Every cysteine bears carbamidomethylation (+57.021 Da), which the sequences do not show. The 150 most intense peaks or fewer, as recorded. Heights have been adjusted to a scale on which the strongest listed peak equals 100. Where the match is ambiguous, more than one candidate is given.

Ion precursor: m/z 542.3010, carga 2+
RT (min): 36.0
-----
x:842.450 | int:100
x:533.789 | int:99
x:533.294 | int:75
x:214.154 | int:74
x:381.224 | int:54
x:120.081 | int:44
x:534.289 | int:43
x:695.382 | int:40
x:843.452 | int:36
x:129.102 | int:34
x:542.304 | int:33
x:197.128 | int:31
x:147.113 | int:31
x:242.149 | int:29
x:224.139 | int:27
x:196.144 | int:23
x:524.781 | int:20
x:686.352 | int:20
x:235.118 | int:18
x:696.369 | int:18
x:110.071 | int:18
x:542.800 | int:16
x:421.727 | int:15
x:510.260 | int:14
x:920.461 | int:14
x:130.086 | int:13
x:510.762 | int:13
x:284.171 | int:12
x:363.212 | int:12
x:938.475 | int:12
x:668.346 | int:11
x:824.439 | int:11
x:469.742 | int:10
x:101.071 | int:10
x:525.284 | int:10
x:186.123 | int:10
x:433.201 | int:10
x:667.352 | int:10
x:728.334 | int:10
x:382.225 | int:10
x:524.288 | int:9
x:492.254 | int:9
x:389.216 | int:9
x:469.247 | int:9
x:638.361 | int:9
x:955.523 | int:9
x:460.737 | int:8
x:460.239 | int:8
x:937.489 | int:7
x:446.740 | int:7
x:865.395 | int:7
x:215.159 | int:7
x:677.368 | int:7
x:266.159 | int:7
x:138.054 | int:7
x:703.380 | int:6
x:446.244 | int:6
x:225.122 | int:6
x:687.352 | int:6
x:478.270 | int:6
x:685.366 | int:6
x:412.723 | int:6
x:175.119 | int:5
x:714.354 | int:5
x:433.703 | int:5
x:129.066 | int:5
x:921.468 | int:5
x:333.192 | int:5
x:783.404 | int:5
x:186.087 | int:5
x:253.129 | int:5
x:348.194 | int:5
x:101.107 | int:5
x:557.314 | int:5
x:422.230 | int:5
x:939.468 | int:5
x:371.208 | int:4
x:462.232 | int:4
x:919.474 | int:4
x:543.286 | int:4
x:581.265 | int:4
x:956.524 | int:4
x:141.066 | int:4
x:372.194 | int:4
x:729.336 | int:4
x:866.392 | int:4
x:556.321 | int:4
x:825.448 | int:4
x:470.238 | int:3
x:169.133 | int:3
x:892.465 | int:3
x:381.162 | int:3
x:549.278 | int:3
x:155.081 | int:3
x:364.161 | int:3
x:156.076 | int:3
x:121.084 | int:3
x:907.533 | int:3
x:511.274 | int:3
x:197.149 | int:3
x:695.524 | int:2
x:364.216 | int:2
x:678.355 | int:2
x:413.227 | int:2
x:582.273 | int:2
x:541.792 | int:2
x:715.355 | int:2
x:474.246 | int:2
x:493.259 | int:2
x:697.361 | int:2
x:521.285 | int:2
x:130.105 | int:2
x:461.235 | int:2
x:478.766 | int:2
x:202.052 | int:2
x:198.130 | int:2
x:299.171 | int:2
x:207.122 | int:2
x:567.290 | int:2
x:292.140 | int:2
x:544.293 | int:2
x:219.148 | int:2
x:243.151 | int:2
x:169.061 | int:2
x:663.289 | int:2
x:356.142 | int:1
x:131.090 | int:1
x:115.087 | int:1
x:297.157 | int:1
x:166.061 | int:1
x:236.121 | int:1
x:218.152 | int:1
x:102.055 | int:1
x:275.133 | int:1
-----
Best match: QLFGKEPHK, 99%
Chemical formula: C50H78N14O13; Calculated monoisotopic mass: 1082.5873 Da; Share of listed intensity explained: 73%; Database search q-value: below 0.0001; Observed mass: 1082.587 Da
Explained peaks: a1 = 101.071, K immonium = 101.107, E immonium = 102.055, H immonium = 110.071, F immonium = 120.081, F immonium 13C = 121.084, y1-H2O = 129.102, y1-NH3 = 130.086, y1-H2O 13C = 130.105, y1-NH3 13C = 131.090, y1 = 147.113, internal GK = 186.123, internal PH-CO = 207.122, a2 = 214.154, a2 13C = 215.159, b2-H2O = 224.139, b2-NH3 = 225.122, internal PH = 235.118, internal PH 13C = 236.121, b2 = 242.149, b2 13C = 243.151, y2-H2O = 266.159, y2 = 284.171, internal FGK = 333.192, y6++ = 348.194, y3-H2O = 363.212, internal EPH = 364.161, y3-H2O 13C = 364.216, b3-H2O = 371.208, b3-NH3 = 372.194, y3 = 381.224, y3 13C = 382.225, b3 = 389.216, y7-H2O++ = 412.723, y7-H2O++ 13C = 413.227, y7++ = 421.727, y7++ 13C = 422.230, b4 = 446.244, b8-H2O++ = 460.239, b8-NH3++ = 460.737, b8-NH3++ 13C = 461.235, internal FGKE = 462.232, b8++ = 469.247, y8++ = 478.270, y4-H2O = 492.254, y4-H2O 13C = 493.259, y4 = 510.260, p-H2O++ = 533.294, p-NH3++ = 533.789, p-NH3++ 13C = 534.289, b5-H2O = 556.321, y5 = 638.361, y6-H2O = 677.368, y6-NH3 = 678.355, b6-H2O = 685.366, b6-NH3 = 686.352, b6-NH3 13C = 687.352, y6 = 695.382, b6 = 703.380, b7-NH3 = 783.404, y7-H2O = 824.439, y7-H2O 13C = 825.448, y7 = 842.450, y7 13C = 843.452, b8-H2O = 919.474, b8-NH3 = 920.461, b8-NH3 13C = 921.468, b8 = 937.489

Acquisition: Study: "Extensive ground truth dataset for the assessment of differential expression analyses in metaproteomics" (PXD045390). For digestion, trypsin was used. Data were collected with HCD fragmentation on Orbitrap Exploris 480.